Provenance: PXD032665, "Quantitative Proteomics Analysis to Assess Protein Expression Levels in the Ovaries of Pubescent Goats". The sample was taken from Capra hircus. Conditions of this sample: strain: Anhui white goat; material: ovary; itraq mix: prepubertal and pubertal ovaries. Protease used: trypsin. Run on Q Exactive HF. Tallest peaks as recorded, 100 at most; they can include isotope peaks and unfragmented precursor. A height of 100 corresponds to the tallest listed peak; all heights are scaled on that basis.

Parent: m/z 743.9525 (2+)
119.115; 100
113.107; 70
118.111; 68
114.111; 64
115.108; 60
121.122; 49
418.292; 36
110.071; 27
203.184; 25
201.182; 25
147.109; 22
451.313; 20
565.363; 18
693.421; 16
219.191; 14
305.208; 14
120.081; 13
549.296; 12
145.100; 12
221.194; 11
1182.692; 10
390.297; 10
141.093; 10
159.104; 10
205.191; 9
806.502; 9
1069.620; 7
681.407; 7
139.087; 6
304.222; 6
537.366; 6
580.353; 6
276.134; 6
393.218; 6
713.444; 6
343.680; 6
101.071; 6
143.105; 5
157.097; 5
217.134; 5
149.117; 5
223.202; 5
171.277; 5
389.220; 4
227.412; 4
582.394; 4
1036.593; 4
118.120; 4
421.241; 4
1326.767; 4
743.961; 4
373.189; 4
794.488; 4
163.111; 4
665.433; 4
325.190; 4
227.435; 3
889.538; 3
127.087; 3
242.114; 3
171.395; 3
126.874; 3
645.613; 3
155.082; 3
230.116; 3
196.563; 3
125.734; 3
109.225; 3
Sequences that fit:
- (+304.21)-LFQLTEK(+304.21) - confident, 99%
Molecular formula: C55[13C]14H115N15[15N]2O18
Bonds covered: 6 of 6
Protein match: Ubiquitin protein ligase E3 component n-recognin 4 (UBR4, A0A452FNZ8)
Protein's organism: Capra hircus
Measured neutral mass: 1485.890 Da
Order not fixed by the main ion series: none
Fragment assignments:
451.313: y1
580.353: y2
681.407: y3
794.488: y4
1069.620: y6
418.292: b1
565.363: b2
693.421: b3
806.502: b4
1036.593: b6
889.538: b5-H2O
390.297: a1
537.366: a2
665.433: a3
101.071: Imm-Q
113.107: reporter ion
114.111: reporter ion
115.108: reporter ion
118.111: reporter ion
118.120: reporter ion
119.115: reporter ion
121.122: reporter ion